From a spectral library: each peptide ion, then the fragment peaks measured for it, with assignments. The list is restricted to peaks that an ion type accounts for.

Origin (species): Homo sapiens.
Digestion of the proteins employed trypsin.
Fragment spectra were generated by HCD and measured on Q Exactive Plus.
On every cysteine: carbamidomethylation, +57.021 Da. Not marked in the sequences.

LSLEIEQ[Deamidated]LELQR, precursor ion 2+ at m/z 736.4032
102.05	9	imm E
173.13	28	a2
175.12	29	y1
183.11	13	b2-H2O
201.12	50	b2
215.14	30	internal LE-CO
243.13	52	internal LE
296.19	33	b3-H2O
303.18	11	y2
312.15	11	internal SLE-H2O
314.21	9	b3
330.16	31	internal SLE
415.25	11	a4
416.26	20	y3
425.24	12	b4-H2O
443.25	25	b4
545.30	26	y4
658.39	32	y5
787.43	46	y6
898.46	9	y7-H2O
916.47	100	y7
1029.56	78	y8
1140.58	12	y9-H2O
1158.59	42	y9
1271.68	13	y10
Confidence: firm, 99%